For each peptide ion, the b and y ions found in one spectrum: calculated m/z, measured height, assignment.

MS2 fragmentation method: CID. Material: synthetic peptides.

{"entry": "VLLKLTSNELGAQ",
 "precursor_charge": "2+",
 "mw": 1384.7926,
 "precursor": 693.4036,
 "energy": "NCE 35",
 "mz_values": [213.160, 218.114, 275.135, 326.244, 388.219, 454.339, 499.798, 517.262, 530.785, 556.340, 567.423, 584.850, 587.327, 620.369, 631.305, 643.869, 668.471, 718.337, 755.503, 819.384, 869.545, 932.468, 998.588, 1060.563, 1111.672, 1168.694, 1173.647, 1239.731],
 "intensity_values": [4, 5, 22, 7, 22, 8, 5, 18, 3, 6, 20, 25, 26, 64, 24, 7, 59, 39, 19, 25, 28, 14, 31, 11, 82, 25, 8, 100],
 "assignment": ["b2+", "y2+", "y3+", "b3+", "y4+", "b4+", "b9++", "y5+", "y10++", "b10++", "b5+", "b11++", "y11++", "b12++", "y6+", "y12++", "b6+", "y7+", "b7+", "y8+", "b8+", "y9+", "b9+", "y10+", "b10+", "b11+", "y11+", "b12+"]}

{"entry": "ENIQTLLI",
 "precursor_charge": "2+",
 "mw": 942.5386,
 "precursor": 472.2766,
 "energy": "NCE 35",
 "mz_values": [244.093, 245.186, 357.177, 358.270, 586.283, 587.376, 699.367, 700.460, 812.451, 814.503],
 "intensity_values": [5, 66, 82, 18, 11, 61, 100, 33, 24, 3],
 "assignment": ["b2+", "y2+", "b3+", "y3+", "b5+", "y5+", "b6+", "y6+", "b7+", "y7+"]}

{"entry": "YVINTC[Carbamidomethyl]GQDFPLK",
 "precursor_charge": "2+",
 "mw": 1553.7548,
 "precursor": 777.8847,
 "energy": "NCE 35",
 "mz_values": [260.197, 263.139, 357.250, 374.205, 376.223, 402.716, 490.266, 504.318, 533.255, 590.277, 591.314, 619.345, 646.819, 696.353, 747.404, 751.344, 804.425, 936.424, 964.456, 1051.451, 1065.503, 1179.546, 1198.520, 1292.630, 1295.573, 1408.657],
 "intensity_values": [2, 12, 26, 12, 8, 2, 5, 23, 3, 91, 57, 10, 100, 4, 6, 9, 15, 4, 30, 13, 28, 50, 17, 21, 3, 6],
 "assignment": ["y2+", "b2+", "y3+", "y6++", "b3+", "y7++", "b4+", "y4+", "y9++", "y10++", "b5+", "y5+", "y11++", "y12++", "y6+", "b6+", "y7+", "b8+", "y8+", "b9+", "y9+", "y10+", "b10+", "y11+", "b11+", "b12+"]}

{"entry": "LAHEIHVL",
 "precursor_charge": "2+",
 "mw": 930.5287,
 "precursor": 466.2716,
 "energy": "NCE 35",
 "mz_values": [185.128, 231.170, 322.187, 351.190, 368.229, 374.211, 400.724, 409.730, 451.230, 481.313, 564.314, 610.356, 701.373, 747.415, 800.441, 818.452],
 "intensity_values": [2, 9, 7, 39, 4, 100, 89, 37, 7, 5, 4, 9, 23, 7, 2, 2],
 "assignment": ["b2+", "y2+", "b3+", "b6++", "y3+", "y6++", "b7++", "y7++", "b4+", "y4+", "b5+", "y5+", "b6+", "y6+", "b7+", "y7+"]}

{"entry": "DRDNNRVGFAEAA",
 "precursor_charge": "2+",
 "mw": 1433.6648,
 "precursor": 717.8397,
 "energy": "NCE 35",
 "mz_values": [272.135, 290.135, 386.178, 387.162, 501.205, 537.757, 565.262, 573.276, 615.248, 637.797, 660.326, 664.330, 673.316, 771.349, 820.431, 934.474, 1048.517, 1145.545, 1163.544],
 "intensity_values": [4, 1, 1, 8, 2, 2, 3, 4, 3, 26, 100, 3, 8, 2, 2, 2, 12, 2, 5],
 "assignment": ["b2+", "y3+", "b6++", "b3+", "b4+", "b9++", "y6+", "b10++", "b5+", "b11++", "y12++", "y7+", "b12++", "b6+", "y8+", "y9+", "y10+", "b10+", "y11+"]}

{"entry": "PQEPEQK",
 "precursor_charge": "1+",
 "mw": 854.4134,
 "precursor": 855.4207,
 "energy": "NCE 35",
 "mz_values": [275.171, 355.161, 404.214, 452.214, 501.267, 581.257, 630.309, 709.315, 758.368],
 "intensity_values": [7, 34, 2, 3, 100, 21, 17, 30, 2],
 "assignment": ["y2+", "b3+", "y3+", "b4+", "y4+", "b5+", "y5+", "b6+", "y6+"]}

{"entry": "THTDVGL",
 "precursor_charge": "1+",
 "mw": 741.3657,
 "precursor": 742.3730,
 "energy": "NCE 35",
 "mz_values": [239.114, 288.192, 340.162, 455.188, 504.266, 554.257, 611.278, 641.325],
 "intensity_values": [12, 3, 9, 22, 13, 100, 27, 3],
 "assignment": ["b2+", "y3+", "b3+", "b4+", "y5+", "b5+", "b6+", "y6+"]}

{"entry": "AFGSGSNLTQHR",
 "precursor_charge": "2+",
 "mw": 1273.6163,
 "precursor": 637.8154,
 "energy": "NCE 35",
 "mz_values": [219.113, 276.134, 312.178, 363.166, 384.709, 420.188, 428.225, 440.236, 456.736, 500.252, 507.220, 528.763, 541.284, 550.760, 602.297, 621.263, 654.368, 734.347, 768.411, 835.394, 855.443, 912.465, 963.453, 999.497, 1056.518, 1100.512],
 "intensity_values": [6, 4, 22, 3, 1, 3, 5, 44, 13, 29, 4, 100, 58, 1, 41, 6, 20, 10, 24, 4, 21, 31, 6, 7, 32, 16],
 "assignment": ["b2+", "b3+", "y2+", "b4+", "y6++", "b5+", "y7++", "y3+", "y8++", "y9++", "b6+", "y10++", "y4+", "b11++", "y11++", "b7+", "y5+", "b8+", "y6+", "b9+", "y7+", "y8+", "b10+", "y9+", "y10+", "b11+"]}

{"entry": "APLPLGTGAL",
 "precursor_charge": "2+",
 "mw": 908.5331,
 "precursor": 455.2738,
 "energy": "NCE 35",
 "mz_values": [132.102, 169.097, 203.139, 260.160, 282.181, 361.208, 379.234, 418.230, 492.318, 531.314, 549.340, 628.366, 650.387, 707.409, 778.446],
 "intensity_values": [10, 3, 3, 8, 32, 8, 3, 86, 92, 5, 10, 59, 20, 12, 100],
 "assignment": ["y1+", "b2+", "y2+", "y3+", "b3+", "y4+", "b4+", "y5+", "b5+", "y6+", "b6+", "y7+", "b7+", "b8+", "b9+"]}